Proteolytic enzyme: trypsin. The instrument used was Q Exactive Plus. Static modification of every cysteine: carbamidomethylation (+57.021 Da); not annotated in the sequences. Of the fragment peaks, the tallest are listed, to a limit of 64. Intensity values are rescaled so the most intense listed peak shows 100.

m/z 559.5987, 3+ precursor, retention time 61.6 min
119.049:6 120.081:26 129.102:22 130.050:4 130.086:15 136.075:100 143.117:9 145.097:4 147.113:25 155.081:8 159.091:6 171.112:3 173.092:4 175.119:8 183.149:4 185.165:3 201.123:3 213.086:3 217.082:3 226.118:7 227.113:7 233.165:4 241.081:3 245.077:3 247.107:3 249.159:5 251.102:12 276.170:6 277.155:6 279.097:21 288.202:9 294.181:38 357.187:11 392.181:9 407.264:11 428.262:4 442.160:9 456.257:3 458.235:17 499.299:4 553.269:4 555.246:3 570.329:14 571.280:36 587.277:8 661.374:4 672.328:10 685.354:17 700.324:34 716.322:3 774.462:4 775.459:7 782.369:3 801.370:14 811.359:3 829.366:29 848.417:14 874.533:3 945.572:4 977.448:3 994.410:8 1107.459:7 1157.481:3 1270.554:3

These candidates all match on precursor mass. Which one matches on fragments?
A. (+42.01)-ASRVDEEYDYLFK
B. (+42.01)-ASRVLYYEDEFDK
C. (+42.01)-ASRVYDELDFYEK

Best fit: A

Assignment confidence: 99%
Marked peaks: y1+ at 147.113, y2+ at 294.181, y3+ at 407.264, y4+ at 570.329, y5+ at 685.354, y6+ at 848.417, y12++ at 782.369, b3+ at 357.187, b4+ at 456.257, b5+ at 571.280, b6+ at 700.324, b7+ at 829.366, b9+ at 1107.459, y1-H2O+ at 129.102, y1-NH3+ at 130.086, y2-H2O+ at 276.170, y2-NH3+ at 277.155, b5-H2O+ at 553.269, b7-H2O+ at 811.359, a2+ at 173.092, a4+ at 428.262, a6+ at 672.328, a7+ at 801.370, int(DE-CO) at 217.082, int(DE) at 245.077, int(YD-CO) at 251.102, int(YD) at 279.097, int(DYL) at 392.181, int(YDY) at 442.160, int(SRVD) at 458.235, int(YDYL) at 555.246, F immonium at 120.081, Y immonium at 136.075